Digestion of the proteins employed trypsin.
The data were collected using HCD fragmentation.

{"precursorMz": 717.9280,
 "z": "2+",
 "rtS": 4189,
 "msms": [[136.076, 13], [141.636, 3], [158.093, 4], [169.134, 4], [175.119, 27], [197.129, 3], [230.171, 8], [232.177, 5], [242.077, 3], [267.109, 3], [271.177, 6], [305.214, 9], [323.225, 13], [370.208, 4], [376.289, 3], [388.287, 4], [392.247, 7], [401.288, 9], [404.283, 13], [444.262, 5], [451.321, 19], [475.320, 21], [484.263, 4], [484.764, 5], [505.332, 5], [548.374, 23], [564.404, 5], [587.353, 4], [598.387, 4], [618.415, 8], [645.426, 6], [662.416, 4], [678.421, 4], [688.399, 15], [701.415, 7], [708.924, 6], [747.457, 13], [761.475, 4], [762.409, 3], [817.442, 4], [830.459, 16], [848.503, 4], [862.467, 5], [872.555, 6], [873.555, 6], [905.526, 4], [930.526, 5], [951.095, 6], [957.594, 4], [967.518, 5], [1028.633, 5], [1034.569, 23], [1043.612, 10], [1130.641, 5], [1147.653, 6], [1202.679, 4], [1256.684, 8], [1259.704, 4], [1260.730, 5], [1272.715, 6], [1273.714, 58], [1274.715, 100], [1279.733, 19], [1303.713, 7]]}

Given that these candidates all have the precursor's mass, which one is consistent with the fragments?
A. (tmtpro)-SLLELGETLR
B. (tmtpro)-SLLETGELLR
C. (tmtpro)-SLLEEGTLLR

Answer: B
Count the b and y ions that match: 11 for A, 16 for B and 13 for C.

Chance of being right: 99%
Explained peaks:
| m/z | ion |
|---|---|
| 175.119 | y1 |
| 401.288 | y3 |
| 587.353 | y5 |
| 688.399 | y6 |
| 817.442 | y7 |
| 930.526 | y8 |
| 1043.612 | y9 |
| 392.247 | b1 |
| 505.332 | b2 |
| 618.415 | b3 |
| 747.457 | b4 |
| 848.503 | b5 |
| 905.526 | b6 |
| 1034.569 | b7 |
| 1147.653 | b8 |
| 1260.730 | b9 |
| 158.093 | y1-NH3 |
| 271.177 | y2-NH3 |
| 708.924 | p-H2O^2 |
| 305.214 | tag ion |